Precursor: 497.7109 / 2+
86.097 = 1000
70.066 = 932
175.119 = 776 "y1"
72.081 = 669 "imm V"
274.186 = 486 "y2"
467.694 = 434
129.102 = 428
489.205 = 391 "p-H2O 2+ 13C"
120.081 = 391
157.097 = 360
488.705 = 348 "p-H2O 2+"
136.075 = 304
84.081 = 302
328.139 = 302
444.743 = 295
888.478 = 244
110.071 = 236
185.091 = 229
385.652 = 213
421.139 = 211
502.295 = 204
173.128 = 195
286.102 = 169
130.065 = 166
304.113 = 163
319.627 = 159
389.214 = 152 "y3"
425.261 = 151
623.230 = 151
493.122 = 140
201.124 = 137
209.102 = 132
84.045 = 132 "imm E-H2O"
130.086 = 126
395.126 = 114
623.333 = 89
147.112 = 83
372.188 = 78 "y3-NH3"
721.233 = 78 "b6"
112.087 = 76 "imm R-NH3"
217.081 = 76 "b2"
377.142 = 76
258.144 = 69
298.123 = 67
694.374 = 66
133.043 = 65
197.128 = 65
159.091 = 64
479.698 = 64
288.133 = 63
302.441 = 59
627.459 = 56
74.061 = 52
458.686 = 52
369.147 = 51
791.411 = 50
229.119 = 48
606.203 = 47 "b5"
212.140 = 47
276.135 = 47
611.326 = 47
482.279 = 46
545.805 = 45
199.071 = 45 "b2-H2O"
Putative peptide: SQ[+0.9840]MEEDVR
Assignment confidence: good, 95%
Theoretical neutral mass: 993.4073 Da
Bond coverage: 4 of 7
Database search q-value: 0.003
Protein match: Laminin subunit beta-3 (LAMB3, Q13751)
Location: 879-886
Organism: Homo sapiens
Measured neutral mass: 993.407 Da
Order not fixed by the main ion series: S1-Q2, M3-E5

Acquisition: Species: Homo sapiens. The sample: material: depleted plasma; treatment: adalimumab; clinical group: axial spondyloarthritis, non-responder. The enzyme used for digestion was trypsin. MS used: Q Exactive HF.